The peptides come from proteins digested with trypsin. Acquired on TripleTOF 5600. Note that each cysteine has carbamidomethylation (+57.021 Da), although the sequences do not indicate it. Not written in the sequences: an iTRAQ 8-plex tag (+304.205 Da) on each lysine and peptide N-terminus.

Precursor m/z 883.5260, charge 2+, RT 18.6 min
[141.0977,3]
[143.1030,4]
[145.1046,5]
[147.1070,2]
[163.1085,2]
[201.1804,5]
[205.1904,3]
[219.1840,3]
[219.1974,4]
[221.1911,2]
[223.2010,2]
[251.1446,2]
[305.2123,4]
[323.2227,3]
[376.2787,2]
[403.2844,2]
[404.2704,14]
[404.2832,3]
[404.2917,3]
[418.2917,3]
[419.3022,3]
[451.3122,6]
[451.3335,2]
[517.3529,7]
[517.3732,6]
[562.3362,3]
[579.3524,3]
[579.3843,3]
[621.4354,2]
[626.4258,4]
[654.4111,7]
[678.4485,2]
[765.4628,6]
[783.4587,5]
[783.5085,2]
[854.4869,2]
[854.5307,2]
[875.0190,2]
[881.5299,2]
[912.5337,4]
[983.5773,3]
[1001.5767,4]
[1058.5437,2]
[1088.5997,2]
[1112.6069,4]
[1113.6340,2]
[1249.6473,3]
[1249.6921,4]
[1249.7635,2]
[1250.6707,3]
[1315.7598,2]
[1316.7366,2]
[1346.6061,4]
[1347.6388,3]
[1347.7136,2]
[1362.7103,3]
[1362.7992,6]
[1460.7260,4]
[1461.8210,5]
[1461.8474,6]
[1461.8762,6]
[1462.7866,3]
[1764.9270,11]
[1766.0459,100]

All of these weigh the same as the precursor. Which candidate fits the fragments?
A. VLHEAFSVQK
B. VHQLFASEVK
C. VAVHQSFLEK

The answer is VLHEAFSVQK, option A. A count of matched b and y ions gives 15 for A, 2 for B and 2 for C.

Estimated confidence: confident, 99%
Annotated peaks: whole tag at 305.2123 | a1 at 376.2787 | b1 at 404.2832 | y1 at 451.3122 | b2 at 517.3732 | y2-NH3 at 562.3362 | y2 at 579.3843 | a3 at 626.4258 | b3 at 654.4111 | y3 at 678.4485 | y4 at 765.4628 | b4 at 783.4587 | b5 at 854.4869 | parent-NH3^2 at 875.0190 | y5 at 912.5337 | y6 at 983.5773 | b6 at 1001.5767 | b7 at 1088.5997 | y7 at 1112.6069 | y8 at 1249.6921